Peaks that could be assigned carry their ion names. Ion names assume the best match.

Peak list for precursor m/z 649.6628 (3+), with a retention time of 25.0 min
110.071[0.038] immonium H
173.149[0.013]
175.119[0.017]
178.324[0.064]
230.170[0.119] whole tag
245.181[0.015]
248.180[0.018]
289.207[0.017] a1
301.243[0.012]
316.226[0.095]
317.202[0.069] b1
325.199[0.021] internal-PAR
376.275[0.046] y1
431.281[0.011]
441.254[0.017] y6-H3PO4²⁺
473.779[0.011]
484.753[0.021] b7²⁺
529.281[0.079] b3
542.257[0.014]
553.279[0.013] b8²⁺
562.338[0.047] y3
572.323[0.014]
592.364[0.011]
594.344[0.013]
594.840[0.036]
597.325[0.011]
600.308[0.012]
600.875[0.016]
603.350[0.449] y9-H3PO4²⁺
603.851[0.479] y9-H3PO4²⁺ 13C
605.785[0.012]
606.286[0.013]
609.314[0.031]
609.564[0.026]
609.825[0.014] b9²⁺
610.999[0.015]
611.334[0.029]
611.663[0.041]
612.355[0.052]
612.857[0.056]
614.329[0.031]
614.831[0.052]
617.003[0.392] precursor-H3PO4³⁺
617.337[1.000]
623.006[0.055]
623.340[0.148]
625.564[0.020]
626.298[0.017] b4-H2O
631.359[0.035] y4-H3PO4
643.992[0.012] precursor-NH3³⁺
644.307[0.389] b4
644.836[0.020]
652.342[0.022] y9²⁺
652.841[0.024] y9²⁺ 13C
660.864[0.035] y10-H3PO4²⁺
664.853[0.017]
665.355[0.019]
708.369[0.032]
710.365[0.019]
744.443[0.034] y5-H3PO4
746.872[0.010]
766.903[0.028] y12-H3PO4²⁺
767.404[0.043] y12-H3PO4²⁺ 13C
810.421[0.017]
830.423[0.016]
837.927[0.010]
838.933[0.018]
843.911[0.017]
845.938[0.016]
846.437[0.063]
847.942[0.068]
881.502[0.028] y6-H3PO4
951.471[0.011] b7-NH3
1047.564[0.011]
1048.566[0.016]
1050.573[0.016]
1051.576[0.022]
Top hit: (+229.16)-SPDDPARHIS(+79.97)GEK(+229.16)
Conf.: firm
Modifications: a TMT 6/10/11-plex tag on the N-terminus, phosphorylation on S10 and a TMT 6/10/11-plex tag on K13
Molecular formula: C74[13C]8H134N21[15N]2O29P
Mass error: +0.1 ppm
Explained intensity: 51%
Bonds covered: 8 of 12
Protein match: Beta-enolase (Eno3, P21550)
Species: Mus musculus
Residues the ladder does not order: P2-D3, P5-R7, G11-E12

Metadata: The sample comes from Mus musculus. Recorded for this sample: strain: C57BL/6J; material: quadriceps muscle; extract: TiO2 phosphopeptide enrichment (acetyl-lysine flow-through); sex: female; mixed groups: young, aged, aged + Corylin, pooled reference. The sample was digested using trypsin. Note that the instrument was Orbitrap Fusion Lumos.